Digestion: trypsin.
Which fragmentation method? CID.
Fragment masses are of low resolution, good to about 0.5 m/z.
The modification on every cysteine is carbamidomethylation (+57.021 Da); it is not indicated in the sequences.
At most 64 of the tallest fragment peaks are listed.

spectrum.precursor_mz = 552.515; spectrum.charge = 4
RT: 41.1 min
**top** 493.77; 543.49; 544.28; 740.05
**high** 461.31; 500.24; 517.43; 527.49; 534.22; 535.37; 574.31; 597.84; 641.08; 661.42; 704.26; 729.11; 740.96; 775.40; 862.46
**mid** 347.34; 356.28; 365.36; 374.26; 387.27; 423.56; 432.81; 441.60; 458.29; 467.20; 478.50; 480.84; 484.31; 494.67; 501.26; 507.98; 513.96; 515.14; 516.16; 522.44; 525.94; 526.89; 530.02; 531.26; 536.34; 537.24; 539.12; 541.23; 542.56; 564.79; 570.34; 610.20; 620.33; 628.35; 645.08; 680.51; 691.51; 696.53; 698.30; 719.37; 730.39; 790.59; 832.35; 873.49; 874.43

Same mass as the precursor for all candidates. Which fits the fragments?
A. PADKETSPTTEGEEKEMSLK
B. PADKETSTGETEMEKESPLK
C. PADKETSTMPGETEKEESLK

It's A: PADKETSPTTEGEEKEMSLK. Matches among the b and y ions: 17 for A, 9 for B and 13 for C.

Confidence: 0.98
Matched peaks:
347.34: y3
432.81: y7 2+
641.08: y11 2+
691.51: y12 2+
740.05: y13 2+
493.77: y13 3+
541.23: b5
729.11: b7
365.36: b7 2+